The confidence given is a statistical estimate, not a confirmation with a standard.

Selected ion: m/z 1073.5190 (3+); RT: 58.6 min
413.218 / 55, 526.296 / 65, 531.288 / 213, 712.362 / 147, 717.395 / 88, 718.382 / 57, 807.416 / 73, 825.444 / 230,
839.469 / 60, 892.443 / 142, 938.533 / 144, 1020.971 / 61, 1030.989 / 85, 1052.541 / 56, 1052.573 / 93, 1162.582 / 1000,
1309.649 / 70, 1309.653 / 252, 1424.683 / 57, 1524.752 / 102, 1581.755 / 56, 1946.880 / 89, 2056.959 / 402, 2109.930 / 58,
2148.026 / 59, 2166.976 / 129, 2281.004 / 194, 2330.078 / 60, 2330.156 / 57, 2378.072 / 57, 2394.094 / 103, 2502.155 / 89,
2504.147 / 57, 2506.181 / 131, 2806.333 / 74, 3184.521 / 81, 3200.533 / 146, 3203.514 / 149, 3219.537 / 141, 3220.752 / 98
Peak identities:
531.288	y_4
717.395	y_6 +SV
1162.582	y_10
1309.653	y_11 +F
1524.752	y_13 +TN
1581.755	y_14 +G
1946.880	y_17 +YDS
2109.930	y_18 +Y
2166.976	y_19 +G
2281.004	y_20 +N
2394.094	y_21 +I
2806.333	y_25
413.218	b_4
526.296	b_5 +L
712.362	b_7 +GE
825.444	b_8 +I
938.533	b_9 +I
1052.573	b_10 +N
2056.959	b_19
2502.155	b_23
Top hit: VQNALGEIINGYYDSGTNFPANYSVDIQR
Est. probability: 0.99
Chemical formula: C142H212N38O48; Cleavages seen: 14 of 28; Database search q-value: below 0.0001; Stretches of unproven order: V1-A4, G6-E7, Y13-S15, T17-N18, P20-Y23, S24-V25, D26-R29

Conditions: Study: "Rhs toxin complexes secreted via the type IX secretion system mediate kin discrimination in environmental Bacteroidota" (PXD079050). Sample source (organism): Chryseobacterium nematophagum. The proteins underwent trypsin digestion. Instrument for these spectra: timsTOF HT.